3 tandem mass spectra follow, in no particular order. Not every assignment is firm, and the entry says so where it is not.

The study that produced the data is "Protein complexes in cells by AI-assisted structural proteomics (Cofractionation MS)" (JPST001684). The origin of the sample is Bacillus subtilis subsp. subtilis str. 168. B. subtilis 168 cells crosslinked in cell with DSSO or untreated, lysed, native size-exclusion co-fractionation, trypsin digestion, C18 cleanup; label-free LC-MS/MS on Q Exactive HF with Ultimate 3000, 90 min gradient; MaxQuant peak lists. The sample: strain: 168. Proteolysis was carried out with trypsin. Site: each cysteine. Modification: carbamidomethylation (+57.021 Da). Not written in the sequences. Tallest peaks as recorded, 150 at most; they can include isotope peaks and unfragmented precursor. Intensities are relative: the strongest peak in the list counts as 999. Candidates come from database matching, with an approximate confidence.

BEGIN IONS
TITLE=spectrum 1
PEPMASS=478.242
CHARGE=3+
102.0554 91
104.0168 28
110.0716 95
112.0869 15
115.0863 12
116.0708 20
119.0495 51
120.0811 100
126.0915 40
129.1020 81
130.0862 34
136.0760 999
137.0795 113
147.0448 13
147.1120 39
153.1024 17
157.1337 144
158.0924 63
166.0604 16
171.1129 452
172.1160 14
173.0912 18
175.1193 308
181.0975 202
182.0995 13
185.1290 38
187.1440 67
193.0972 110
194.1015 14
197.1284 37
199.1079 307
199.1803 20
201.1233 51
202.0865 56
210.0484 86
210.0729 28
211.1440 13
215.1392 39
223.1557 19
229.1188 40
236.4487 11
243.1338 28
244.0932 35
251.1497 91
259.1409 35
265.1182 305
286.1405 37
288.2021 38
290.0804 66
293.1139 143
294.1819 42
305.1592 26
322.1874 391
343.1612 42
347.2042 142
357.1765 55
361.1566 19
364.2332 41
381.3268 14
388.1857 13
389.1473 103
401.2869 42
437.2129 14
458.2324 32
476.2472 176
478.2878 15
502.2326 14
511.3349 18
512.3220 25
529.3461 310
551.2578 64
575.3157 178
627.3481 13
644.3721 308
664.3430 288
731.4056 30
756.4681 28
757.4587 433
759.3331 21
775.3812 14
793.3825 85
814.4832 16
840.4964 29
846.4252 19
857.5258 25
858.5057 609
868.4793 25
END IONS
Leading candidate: none found

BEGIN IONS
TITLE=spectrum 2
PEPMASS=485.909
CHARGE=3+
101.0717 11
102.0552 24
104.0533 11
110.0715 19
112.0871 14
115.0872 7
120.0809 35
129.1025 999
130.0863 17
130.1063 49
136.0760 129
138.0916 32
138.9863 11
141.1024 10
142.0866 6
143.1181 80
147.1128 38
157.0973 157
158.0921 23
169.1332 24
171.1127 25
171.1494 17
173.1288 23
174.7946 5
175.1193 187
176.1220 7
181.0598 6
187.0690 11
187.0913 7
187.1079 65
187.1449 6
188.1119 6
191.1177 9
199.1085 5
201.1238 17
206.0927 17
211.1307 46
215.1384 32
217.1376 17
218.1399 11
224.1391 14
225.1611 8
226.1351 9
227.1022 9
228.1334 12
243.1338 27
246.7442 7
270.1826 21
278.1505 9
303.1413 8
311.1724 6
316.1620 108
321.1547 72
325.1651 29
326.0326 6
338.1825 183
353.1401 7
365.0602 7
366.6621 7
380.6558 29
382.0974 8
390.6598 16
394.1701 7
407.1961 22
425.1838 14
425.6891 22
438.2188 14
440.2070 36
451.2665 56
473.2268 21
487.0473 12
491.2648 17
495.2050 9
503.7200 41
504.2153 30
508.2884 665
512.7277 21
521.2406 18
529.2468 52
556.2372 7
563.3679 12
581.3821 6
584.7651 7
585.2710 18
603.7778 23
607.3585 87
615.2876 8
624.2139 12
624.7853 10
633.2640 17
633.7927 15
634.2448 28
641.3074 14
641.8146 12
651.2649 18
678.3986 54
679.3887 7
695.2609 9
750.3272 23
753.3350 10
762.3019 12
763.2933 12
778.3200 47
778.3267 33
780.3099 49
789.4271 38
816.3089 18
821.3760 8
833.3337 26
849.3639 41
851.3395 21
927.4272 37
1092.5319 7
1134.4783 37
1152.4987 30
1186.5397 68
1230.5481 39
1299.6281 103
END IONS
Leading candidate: GVLENGGEAVGLYR, carrying a sodium ion in place of a proton (+21.982 Da) at an undetermined site 90%
Organism: Bacillus subtilis
Interpreted peaks:
- y1, 175.1193
- y2, 338.1825
- y3, 451.2665
- y3 2+, 226.1351
- y4, 508.2884
- y5, 607.3585
- y6, 678.3986
- y10 2+, 529.2468
- y11, 1186.5397
- y12, 1299.6281
- b2, 157.0973
- b3, 270.1826
- b8, 778.3267
- b9, 849.3639
- y1-NH3, 158.0921
- y2-NH3, 321.1547
- y4-NH3, 491.2648
- y11-H2O 2+, 584.7651
- y11-NH3 2+, 585.2710
- y12-H2O 2+, 641.3074
- a2, 129.1025
- a9, 821.3760
- int(AV-CO), 143.1181
- int(AV), 171.1127
- int(LE-CO), 215.1384
- int(AVG), 228.1334
- int(LE), 243.1338
- Imm-E, 102.0552
- Imm-R-NH3, 112.0871
- Imm-Y, 136.0760
- a2 iso1, 130.1063
- y1 iso1, 176.1220
- y12-H2O 2+ iso1, 641.8146

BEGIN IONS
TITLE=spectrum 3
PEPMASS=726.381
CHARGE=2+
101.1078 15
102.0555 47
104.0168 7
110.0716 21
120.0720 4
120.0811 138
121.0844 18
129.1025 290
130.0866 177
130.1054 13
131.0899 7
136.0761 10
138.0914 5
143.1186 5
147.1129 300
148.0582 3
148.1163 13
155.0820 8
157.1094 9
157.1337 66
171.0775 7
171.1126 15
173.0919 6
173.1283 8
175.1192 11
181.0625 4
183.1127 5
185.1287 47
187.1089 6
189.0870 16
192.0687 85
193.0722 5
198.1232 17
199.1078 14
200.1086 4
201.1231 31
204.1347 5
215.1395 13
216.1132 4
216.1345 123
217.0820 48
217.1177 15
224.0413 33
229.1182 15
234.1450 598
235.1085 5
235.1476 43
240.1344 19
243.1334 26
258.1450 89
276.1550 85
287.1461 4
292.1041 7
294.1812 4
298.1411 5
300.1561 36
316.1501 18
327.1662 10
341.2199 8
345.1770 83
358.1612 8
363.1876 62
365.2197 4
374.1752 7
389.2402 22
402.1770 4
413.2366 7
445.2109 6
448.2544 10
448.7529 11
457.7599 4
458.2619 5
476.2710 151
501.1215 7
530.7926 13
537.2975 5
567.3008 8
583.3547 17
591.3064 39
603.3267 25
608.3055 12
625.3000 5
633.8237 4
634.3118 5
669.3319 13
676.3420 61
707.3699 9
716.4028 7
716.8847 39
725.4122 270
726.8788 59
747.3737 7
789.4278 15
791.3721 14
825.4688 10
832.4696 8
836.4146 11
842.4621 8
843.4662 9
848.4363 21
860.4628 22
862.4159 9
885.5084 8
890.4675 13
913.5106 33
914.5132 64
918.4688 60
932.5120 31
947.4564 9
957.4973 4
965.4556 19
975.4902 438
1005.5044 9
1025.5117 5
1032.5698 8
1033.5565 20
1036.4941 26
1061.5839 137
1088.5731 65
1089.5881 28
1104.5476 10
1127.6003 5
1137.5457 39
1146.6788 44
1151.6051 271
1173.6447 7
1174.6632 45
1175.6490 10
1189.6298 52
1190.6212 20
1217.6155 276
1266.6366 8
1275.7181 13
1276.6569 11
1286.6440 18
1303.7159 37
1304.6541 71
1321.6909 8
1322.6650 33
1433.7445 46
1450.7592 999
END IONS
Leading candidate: LADFRGSLDLESK selected as M+1 99%
Mods: none; Monoisotopic mass: 1449.7464 Da; Matched intensity: 72%; Bond coverage: 10 of 12; Organism: Bacillus subtilis
Interpreted peaks:
- y1, 147.1129
- y2, 234.1450
- y3, 363.1876
- y4, 476.2710
- y8, 848.4363
- y10, 1151.6051
- y11, 1266.6366
- y11 2+, 633.8237
- y12 2+, 669.3319
- b2, 185.1287
- b3, 300.1561
- b5, 603.3267
- b7, 747.3737
- b8, 860.4628
- b9, 975.4902
- b10, 1088.5731
- b11, 1217.6155
- b12, 1304.6541
- y1-H2O, 129.1025
- y1-NH3, 130.0866
- y2-H2O, 216.1345
- y2-NH3, 217.1177
- y3-H2O, 345.1770
- y4-H2O, 458.2619
- y10-H2O 2+, 567.3008
- b12-H2O, 1286.6440
- a2, 157.1337
- a8, 832.4696
- a11, 1189.6298
- a12, 1276.6569
- precursor, 1450.7592
- int(SL-CO), 173.1283
- int(SL-H2O), 183.1127
- int(ES-CO), 189.0870
- int(SL), 201.1231
- int(LE-CO), 215.1395
- int(ES), 217.0820
- int(LD), 229.1182
- int(GSL-H2O), 240.1344
- int(LE), 243.1334
- int(GSL), 258.1450
- int(SLD-H2O), 298.1411
- int(SLD), 316.1501
- int(DLE), 358.1612
- Imm-K, 101.1078
- Imm-E, 102.0555
- Imm-F, 120.0811
- Imm-F iso1, 121.0844
- y1-H2O iso1, 130.1054
- y1-NH3 iso1, 131.0899
- y1 iso1, 148.1163
- y2 iso1, 235.1476